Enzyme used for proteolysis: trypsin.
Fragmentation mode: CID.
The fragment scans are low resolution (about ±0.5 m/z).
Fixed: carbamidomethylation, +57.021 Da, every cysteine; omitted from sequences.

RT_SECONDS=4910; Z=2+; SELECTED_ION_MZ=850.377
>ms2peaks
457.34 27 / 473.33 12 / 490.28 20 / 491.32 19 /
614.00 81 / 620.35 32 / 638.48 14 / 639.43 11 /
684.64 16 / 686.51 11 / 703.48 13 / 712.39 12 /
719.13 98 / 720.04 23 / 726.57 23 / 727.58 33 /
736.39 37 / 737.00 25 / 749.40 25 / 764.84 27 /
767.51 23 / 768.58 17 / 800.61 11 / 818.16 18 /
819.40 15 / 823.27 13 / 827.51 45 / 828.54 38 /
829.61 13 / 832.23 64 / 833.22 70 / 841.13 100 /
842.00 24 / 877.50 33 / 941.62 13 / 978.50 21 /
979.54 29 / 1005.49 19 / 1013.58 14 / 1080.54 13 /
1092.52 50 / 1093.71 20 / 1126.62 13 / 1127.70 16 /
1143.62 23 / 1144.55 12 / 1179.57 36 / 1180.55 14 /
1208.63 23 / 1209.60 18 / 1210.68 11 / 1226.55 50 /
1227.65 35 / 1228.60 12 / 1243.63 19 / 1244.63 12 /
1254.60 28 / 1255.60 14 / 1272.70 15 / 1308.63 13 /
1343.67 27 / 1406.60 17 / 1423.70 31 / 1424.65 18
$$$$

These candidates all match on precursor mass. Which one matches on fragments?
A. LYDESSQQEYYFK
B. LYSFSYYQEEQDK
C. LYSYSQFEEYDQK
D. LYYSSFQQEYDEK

A, i.e. LYDESSQQEYYFK. b and y ion matches: 14 for A, 2 for B, 3 for C and 4 for D.

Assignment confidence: 99%
Interpreted peaks: precursor-H2O++ at 841.13; b10-NH3 at 1226.55; y8 at 1092.52; y9 at 1179.57; b10-NH3 isotope at 1227.65; y6 at 877.50; y4 at 620.35; y11 at 1423.70; y3 at 457.34; y5 at 749.40; y8 isotope at 1093.71; b10 at 1243.63; y7 at 1005.49; y11 isotope at 1424.65; b11 at 1406.60; y9 isotope at 1180.55; y10 at 1308.63; b7 at 823.27; b9 at 1080.54; b10 isotope at 1244.63; y11++ at 712.39